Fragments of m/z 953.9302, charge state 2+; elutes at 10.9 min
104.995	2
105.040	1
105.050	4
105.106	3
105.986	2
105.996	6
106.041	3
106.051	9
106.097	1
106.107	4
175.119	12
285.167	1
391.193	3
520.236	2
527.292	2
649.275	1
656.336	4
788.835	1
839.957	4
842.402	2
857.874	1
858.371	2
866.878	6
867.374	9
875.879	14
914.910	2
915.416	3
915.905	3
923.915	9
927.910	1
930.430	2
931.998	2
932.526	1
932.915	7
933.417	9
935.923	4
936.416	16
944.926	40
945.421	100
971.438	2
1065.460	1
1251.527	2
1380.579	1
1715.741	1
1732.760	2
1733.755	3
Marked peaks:
175.119	y(1)
285.167	b(2)
391.193	y(3)
520.236	y(4)
527.292	b(4)
649.275	y(5)
656.336	b(5)
842.402	b(7)
857.874	b(14)-H2O(2+)
858.371	b(14)-NH3(2+)
866.878	b(14)(2+)
867.374	b(14)(2+) iso1
936.416	y(7)
944.926	prec-H2O(2+)
945.421	prec-NH3(2+)
971.438	b(8)
1065.460	y(8)
1251.527	y(10)
1380.579	y(11)
1732.760	b(14)
1733.755	b(14) iso1
Peptide call: QRIEEGEEMREESER
Certainty: confident, 99%
Other possibilities: nothing close
Modified residues: none | Precursor error: -1.5 ppm | Intensity explained: 69% | Bonds covered: 9 of 14 | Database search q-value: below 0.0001 | Taxon: Akkermansia muciniphila

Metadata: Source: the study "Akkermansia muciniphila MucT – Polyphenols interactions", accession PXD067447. Organism of origin: Akkermansia muciniphila ATCC BAA-835. Sample conditions: strain: MucT (ATCC BAA-835); material: cells; medium: basal medium; treatment: vehicle control; time: 21 h. The peptides come from proteins digested with trypsin. Acquisition: HCD on Orbitrap Exploris 480.